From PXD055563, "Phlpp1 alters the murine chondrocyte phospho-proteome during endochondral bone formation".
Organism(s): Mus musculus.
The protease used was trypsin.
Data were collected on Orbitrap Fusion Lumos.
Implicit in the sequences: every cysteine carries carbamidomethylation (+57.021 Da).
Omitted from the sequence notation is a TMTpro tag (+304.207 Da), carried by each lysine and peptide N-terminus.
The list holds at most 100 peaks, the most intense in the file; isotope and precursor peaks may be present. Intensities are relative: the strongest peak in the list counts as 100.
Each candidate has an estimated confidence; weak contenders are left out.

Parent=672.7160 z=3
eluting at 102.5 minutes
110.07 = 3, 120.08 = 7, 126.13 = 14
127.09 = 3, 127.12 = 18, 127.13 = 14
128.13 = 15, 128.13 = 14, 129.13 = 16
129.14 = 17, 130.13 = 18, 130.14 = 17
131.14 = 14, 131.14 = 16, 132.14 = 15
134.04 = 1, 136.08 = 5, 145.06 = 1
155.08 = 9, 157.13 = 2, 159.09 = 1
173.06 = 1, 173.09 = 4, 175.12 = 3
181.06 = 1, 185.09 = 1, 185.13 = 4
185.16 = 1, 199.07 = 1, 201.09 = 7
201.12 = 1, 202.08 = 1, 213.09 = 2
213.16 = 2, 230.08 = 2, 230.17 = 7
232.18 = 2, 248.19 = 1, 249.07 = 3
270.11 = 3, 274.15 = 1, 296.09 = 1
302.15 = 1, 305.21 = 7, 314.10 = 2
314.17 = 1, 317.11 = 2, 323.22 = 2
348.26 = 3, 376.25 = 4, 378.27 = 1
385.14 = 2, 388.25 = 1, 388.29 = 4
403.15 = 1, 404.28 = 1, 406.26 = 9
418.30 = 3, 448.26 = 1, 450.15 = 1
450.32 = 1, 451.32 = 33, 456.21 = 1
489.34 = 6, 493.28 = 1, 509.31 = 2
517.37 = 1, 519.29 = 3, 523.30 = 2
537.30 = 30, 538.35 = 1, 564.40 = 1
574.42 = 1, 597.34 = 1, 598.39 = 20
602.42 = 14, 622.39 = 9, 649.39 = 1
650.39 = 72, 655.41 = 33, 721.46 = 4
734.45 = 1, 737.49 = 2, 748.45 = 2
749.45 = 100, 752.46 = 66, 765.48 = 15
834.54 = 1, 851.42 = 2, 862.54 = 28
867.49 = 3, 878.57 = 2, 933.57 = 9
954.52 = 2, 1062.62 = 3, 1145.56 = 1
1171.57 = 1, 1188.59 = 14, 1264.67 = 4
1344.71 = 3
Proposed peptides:
* TMIVLAESDPGFK	very high
PTMs: only the fixed ones; Chemical formula: C79[13C]14H152N16[15N]4O26S; Error: +0.2 ppm; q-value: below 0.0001; Source protein: Protein Noxp20 (Fam114a1, Q9D281); Position in protein: 239-251; Taxon: Mus musculus; Precursor neutral mass: 2015.126 Da; Order not shown by the fragments: none
Ion assignments: 749.45 is b4; 650.39 is b3; 752.46 is y4; 655.41 is y3; 451.32 is y1; 537.30 is b2; 862.54 is b5; 598.39 is y2; 127.12 is reporter ion; 130.13 is reporter ion; 130.14 is reporter ion; 129.14 is reporter ion; 131.14 is reporter ion; 129.13 is reporter ion; 128.13 is reporter ion; 132.14 is reporter ion; 131.14 is reporter ion; 126.13 is reporter ion; 127.13 is reporter ion; 128.13 is reporter ion; 155.08 is internal PG; 406.26 is b1; 933.57 is b6; 622.39 is a3; 305.21 is tag ion; 201.09 is internal AE; 120.08 is imm(F); 721.46 is a4; 1264.67 is b9; 173.09 is internal AE-CO; 185.13 is internal LA; 270.11 is internal DPG; 1062.62 is b7; 867.49 is y5; 519.29 is b2-H2O; 127.09 is internal PG-CO; 157.13 is internal LA-CO; 509.31 is a2; 954.52 is y6; 213.09 is internal DP; 213.16 is internal IV; 314.17 is internal LAE; 185.09 is internal DP-CO; 302.15 is internal PGF; 834.54 is a5; 734.45 is y4-H2O; 185.16 is internal IV-CO; 403.15 is internal AESD; 378.27 is a1